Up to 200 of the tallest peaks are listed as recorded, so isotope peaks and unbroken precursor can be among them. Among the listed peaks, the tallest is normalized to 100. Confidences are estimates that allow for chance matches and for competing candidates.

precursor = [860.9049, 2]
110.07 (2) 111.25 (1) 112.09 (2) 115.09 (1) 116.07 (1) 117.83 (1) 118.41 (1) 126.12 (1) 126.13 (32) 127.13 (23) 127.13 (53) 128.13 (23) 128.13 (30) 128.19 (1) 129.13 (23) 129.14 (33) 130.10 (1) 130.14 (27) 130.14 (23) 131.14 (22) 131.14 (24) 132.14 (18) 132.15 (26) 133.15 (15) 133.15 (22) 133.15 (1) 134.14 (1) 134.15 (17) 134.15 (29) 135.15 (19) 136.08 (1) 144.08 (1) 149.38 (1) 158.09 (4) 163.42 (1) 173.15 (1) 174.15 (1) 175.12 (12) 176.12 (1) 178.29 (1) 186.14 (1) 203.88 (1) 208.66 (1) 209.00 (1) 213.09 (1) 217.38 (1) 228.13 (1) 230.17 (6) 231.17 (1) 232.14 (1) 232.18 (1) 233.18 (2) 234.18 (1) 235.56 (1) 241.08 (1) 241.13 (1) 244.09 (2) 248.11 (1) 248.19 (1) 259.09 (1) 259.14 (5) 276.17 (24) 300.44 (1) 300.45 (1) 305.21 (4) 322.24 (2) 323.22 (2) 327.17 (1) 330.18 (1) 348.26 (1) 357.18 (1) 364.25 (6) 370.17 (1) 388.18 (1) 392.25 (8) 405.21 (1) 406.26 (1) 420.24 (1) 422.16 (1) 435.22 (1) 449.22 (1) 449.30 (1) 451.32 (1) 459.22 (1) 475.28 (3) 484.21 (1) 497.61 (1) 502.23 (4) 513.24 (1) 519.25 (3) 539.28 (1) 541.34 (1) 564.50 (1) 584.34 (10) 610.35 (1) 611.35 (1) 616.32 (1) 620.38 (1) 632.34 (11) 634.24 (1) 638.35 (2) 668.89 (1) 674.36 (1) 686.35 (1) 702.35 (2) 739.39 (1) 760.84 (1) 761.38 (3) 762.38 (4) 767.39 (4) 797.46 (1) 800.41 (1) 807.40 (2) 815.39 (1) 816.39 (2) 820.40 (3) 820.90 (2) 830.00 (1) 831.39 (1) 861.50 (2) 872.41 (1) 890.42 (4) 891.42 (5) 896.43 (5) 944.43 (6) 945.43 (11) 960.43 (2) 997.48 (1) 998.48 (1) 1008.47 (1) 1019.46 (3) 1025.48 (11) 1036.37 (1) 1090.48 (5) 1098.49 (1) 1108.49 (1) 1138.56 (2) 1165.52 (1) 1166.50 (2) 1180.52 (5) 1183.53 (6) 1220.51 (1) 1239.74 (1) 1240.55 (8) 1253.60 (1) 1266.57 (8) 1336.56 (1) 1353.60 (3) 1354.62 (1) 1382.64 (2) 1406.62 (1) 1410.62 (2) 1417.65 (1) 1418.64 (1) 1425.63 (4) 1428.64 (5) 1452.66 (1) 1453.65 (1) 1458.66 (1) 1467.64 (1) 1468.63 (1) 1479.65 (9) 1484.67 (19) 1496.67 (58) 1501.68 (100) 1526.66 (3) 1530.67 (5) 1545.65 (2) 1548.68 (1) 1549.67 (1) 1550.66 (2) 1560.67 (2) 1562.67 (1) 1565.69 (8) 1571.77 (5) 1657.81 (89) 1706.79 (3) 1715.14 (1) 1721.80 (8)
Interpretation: [TMTpro]-SM[Oxidation]YEEEINETR, probability 99%
Formula: C65[13C]7H114N16[15N]2O28S
Monoisotopic mass: 1719.7946 Da
Precursor error: +0.4 ppm
Share of listed intensity explained: 55%
Source protein: Lamin-B1 (LMNB1, P20700)
Position in protein: 210-220
Protein's organism: Homo sapiens
Observed mass: 1719.795 Da
Residues the ladder does not order: none
Ions assigned: 127.13 is reporter ion, 129.14 is reporter ion, 126.13 is reporter ion, 128.13 is reporter ion, 134.15 is reporter ion, 130.14 is reporter ion, 132.15 is reporter ion, 276.17 is y2, 131.14 is reporter ion, 127.13 is reporter ion, 129.13 is reporter ion, 130.14 is reporter ion, 128.13 is reporter ion, 131.14 is reporter ion, 133.15 is reporter ion, 135.15 is reporter ion, 132.14 is reporter ion, 134.15 is reporter ion, 133.15 is reporter ion, 175.12 is y1, 1025.48 is b6-CH4SO, 632.34 is y5, 392.25 is b1, 364.25 is a1, 896.43 is b5-CH4SO, 259.14 is y2-NH3, 767.39 is b4-CH4SO, 502.23 is y4-NH3, 158.09 is y1-NH3, 890.42 is y7, 305.21 is tag ion, 1019.46 is y8, 761.38 is y6, 519.25 is y4, 475.28 is b2-CH4SO, 1138.56 is b7-CH4SO, 638.35 is b3-CH4SO, 960.43 is b5, 112.09 is imm. R-NH3, 702.35 is b3, 176.12 is y1 isotope, 831.39 is b4, 539.28 is b2, 405.21 is y3, 126.12 is reporter ion, 136.08 is imm. Y, 872.41 is y7-H2O, 134.14 is reporter ion, 674.36 is a3, 388.18 is y3-NH3, 133.15 is reporter ion

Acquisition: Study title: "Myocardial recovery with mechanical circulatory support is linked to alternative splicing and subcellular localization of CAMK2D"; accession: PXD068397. The specimen is from Homo sapiens. Peptides were generated by digestion with trypsin. The spectra were recorded on Q Exactive HF-X. The software merged each recognised isotope cluster into one peak at charge 1.